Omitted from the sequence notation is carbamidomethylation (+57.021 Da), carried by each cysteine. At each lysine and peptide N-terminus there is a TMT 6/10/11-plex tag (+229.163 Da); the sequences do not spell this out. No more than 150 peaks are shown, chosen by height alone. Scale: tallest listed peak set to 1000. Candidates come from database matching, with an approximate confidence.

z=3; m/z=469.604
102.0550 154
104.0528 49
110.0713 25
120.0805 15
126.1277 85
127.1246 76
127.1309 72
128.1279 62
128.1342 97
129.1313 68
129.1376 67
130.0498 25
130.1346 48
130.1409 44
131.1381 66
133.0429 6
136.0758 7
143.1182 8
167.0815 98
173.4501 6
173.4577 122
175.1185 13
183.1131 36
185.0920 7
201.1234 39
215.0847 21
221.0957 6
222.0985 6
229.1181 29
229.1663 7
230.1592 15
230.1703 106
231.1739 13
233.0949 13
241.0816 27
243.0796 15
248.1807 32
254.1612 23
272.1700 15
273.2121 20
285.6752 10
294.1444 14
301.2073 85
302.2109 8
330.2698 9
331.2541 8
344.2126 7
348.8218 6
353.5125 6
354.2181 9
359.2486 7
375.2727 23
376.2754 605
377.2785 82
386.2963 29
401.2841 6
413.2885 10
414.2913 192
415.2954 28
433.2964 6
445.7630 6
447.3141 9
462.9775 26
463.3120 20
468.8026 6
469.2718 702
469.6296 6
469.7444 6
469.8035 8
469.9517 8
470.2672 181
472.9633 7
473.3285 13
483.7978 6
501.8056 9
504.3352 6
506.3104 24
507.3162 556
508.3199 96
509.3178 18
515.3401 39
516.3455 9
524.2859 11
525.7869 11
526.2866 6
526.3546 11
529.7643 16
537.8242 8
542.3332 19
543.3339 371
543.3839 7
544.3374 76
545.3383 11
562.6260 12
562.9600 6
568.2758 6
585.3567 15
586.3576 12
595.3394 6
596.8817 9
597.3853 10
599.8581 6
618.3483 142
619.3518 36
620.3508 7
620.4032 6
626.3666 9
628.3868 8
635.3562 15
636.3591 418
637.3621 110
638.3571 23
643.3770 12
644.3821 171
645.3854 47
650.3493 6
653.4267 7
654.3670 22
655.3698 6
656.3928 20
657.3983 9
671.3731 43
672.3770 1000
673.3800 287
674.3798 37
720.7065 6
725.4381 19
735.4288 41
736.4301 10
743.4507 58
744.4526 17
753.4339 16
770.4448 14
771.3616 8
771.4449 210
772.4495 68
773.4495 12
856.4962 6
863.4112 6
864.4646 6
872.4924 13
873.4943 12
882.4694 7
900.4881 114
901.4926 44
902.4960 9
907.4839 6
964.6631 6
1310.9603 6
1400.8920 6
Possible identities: {"ALEEVEMK": "near certain"}
Mods: only the fixed ones; Formula: C56[13C]8H109N11[15N]2O19S; Monoisotopic mass: 1405.7892 Da; Intensity explained: 75%; Bond coverage: 7 of 7; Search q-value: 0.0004; Source protein: Uncharacterized protein C10orf62 (C10orf62, Q5T681); Neutral mass: 1405.790 Da; Order taken from the database: none
Peaks accounted for:
y1	376.2754
y2	507.3162
y2(2+)	254.1612
y3	636.3591
y4	735.4288
y5	864.4646
b1	301.2073
b2	414.2913
b3	543.3339
b4	672.3770
b5	771.4449
b6	900.4881
y1-NH3	359.2486
y3-H2O	618.3483
b4-H2O	654.3670
b5-H2O	753.4339
b6-H2O	882.4694
a1	273.2121
a2	386.2963
a3	515.3401
a4	644.3821
a5	743.4507
a6	872.4924
int(EV-CO)	201.1234
int(EV)	229.1181
Imm-E	102.0550
Imm-M	104.0528
cleaved tag	230.1703
tag reporter	126.1277
tag reporter	127.1246
tag reporter	127.1309
tag reporter	128.1279
tag reporter	128.1342
tag reporter	129.1313
tag reporter	129.1376
tag reporter	130.1346
tag reporter	130.1409
tag reporter	131.1381
cleaved tag M+1	231.1739
b1 M+1	302.2109
y1 M+1	377.2785
b2 M+1	415.2954
y2 M+1	508.3199
a3 M+1	516.3455
b3 M+1	544.3374
b3 M+2	545.3383
y3-H2O M+1	619.3518
y3-H2O M+2	620.3508
y3 M+1	637.3621
a4 M+1	645.3854
b4-H2O M+1	655.3698
b4 M+1	673.3800
b4 M+2	674.3798
y4 M+1	736.4301
a5 M+1	744.4526
b5 M+1	772.4495
b5 M+2	773.4495
a6 M+1	873.4943
b6 M+1	901.4926
b6 M+2	902.4960

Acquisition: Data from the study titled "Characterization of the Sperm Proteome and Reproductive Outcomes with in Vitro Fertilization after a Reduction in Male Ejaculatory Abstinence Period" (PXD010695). The sample comes from Homo sapiens. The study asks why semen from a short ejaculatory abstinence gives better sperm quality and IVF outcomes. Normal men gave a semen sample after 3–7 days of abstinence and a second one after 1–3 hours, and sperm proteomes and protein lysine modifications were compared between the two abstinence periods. Experimental condition: material: sperm from semen; clinical group: normal. Protease: trypsin. The fragmentation method was HCD, and the measurements were made on Orbitrap Fusion.